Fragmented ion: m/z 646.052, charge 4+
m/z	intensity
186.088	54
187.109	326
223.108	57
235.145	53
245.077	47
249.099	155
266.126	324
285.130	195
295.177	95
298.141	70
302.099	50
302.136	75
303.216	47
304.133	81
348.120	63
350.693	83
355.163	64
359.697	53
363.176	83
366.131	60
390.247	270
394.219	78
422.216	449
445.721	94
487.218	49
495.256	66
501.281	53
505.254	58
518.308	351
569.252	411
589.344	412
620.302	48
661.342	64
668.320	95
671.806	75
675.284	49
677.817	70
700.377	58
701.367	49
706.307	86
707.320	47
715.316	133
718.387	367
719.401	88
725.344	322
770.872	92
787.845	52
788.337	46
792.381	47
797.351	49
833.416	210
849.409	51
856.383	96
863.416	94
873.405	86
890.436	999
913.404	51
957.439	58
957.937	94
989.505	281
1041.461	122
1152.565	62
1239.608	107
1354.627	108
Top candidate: HQGVM(ox)VGMGQK(cm)DSYVGDEAQSKR (confidence 75%)
Observed mass: 2580.179 Da
Assignments:
* 186.088 = int. QG
* 245.077 = int. DE
* 249.099 = b2-NH3
* 266.126 = b2
* 285.130 = b5++
* 295.177 = y5++
* 302.099 = int. GDE
* 302.136 = int. K(cm)D
* 303.216 = y2
* 304.133 = int. GVM(ox)
* 348.120 = int. DSY-H2O
* 350.693 = y6-H2O++
* 359.697 = y6++
* 363.176 = b7++
* 366.131 = int. DSY
* 390.247 = y3
* 394.219 = a4
* 422.216 = b4
* 445.721 = y8++
* 487.218 = int. GQK(cm)D
* 495.256 = y9++
* 501.281 = y4-NH3
* 505.254 = b5-CH4SO
* 518.308 = y4
* 569.252 = b5
* 589.344 = y5
* 620.302 = y11++
* 661.342 = b7-CH4SO
* 668.320 = b6
* 671.806 = b12++
* 677.817 = y12++
* 700.377 = y6-H2O
* 706.307 = b13-H2O++
* 715.316 = b13++
* 718.387 = y6
* 725.344 = b7
* 770.872 = y13++
* 787.845 = b14-H2O++
* 788.337 = b14-NH3++
* 792.381 = b8-CH4SO
* 833.416 = y7
* 849.409 = b9-CH4SO
* 856.383 = b8
* 863.416 = y15++
* 873.405 = y8-NH3
* 890.436 = y8
* 913.404 = b9
* 957.439 = y17++
* 957.937 = y17++ 13C
* 989.505 = y9
* 1041.461 = b10
* 1152.565 = y10
* 1239.608 = y11
* 1354.627 = y12

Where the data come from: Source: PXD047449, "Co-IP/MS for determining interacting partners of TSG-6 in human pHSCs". This one is from Homo sapiens. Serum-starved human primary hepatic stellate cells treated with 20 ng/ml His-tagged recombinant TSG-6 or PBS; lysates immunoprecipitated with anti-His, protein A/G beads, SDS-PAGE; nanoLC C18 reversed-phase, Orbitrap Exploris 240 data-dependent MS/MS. Experimental condition: material: primary hepatic stellate cells; treatment: vehicle (PBS); time: 1 h; extract: anti-His tag co-immunoprecipitation. Digestion was done with trypsin. Fragmentation: HCD.